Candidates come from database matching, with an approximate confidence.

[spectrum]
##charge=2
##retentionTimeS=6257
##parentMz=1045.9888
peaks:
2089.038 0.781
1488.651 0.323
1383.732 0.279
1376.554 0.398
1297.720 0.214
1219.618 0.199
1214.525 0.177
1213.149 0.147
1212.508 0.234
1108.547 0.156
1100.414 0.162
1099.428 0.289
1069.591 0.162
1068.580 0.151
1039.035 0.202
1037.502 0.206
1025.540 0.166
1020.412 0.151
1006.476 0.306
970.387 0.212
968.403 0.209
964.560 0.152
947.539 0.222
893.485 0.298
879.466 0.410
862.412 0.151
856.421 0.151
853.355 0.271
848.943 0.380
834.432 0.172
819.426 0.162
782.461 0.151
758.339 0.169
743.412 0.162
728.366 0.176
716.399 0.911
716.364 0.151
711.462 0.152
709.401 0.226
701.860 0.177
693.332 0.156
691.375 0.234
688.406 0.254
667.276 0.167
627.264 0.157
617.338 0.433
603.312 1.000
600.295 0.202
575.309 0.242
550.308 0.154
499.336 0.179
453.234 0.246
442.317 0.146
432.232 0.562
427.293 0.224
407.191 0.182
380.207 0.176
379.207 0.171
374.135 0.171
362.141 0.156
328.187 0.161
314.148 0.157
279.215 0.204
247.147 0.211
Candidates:
  VFQDLLYLMDWMEEMK: confident
Mods: none
Molecular formula: C96H143N19O27S3
Calculated mass: 2089.9563 Da
Mass error: +3.2 ppm
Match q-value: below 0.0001
Observed mass: 2089.963 Da
Order taken from the database: V1-F2, Q3-L5, M12-E13, E14-K16
Peak assignments: 247.15 = b2, 407.19 = y3, 603.31 = b5, 667.28 = y5, 688.41 = a6, 716.40 = b6, 853.36 = y6, 879.47 = b7, 968.40 = y7, 1099.43 = y8, 1212.51 = y9, 1488.65 = y11

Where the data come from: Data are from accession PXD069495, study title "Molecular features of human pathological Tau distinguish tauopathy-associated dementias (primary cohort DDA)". The origin of the sample is Homo sapiens. Experimental condition: material: cerebral cortex; clinical group: Alzheimer disease; extract: sarkosyl-insoluble fraction. The digest was prepared with trypsin. The data come from timsTOF Pro.